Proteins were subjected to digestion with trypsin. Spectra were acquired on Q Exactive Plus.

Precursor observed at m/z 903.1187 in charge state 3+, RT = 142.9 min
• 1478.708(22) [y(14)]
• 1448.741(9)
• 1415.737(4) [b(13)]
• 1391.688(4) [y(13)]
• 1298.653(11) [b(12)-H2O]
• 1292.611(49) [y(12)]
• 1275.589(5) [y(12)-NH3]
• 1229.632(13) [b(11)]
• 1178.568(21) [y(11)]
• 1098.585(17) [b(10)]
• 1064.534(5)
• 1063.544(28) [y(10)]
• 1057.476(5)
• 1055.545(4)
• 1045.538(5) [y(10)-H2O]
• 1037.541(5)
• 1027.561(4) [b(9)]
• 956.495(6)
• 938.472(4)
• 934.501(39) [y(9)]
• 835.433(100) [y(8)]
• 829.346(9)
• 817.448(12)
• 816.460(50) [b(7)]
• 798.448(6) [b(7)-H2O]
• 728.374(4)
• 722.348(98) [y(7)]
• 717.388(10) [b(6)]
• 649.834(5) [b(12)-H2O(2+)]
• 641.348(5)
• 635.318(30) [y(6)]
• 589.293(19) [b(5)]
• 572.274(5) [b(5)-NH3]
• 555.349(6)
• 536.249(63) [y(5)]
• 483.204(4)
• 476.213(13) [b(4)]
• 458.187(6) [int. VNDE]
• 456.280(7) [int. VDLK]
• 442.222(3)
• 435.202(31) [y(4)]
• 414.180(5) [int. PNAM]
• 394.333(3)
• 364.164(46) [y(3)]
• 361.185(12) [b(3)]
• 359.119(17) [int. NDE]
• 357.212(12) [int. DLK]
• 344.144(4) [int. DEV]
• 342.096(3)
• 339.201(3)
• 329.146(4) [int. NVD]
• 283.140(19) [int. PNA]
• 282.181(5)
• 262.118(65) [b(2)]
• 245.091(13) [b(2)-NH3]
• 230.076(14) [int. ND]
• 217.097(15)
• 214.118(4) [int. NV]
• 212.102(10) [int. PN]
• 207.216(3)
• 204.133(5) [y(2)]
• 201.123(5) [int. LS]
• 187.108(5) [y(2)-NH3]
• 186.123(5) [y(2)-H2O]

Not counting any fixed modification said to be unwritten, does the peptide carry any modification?
Yes. Modification entry: carbamidomethylation on C23.

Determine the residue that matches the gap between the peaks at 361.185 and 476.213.
The residue matching the gap of 115.028 is aspartate (D), residue mass 115.027.

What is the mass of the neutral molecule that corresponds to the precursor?
Take the m/z, subtract 1.00728, multiply what remains by 3, and you get 2706.334 Da.

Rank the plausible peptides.
FNVDLKVPNAMSVNDEVLSVTAC(cam)GK
Match probability: 99%
Lower-ranked matches: none close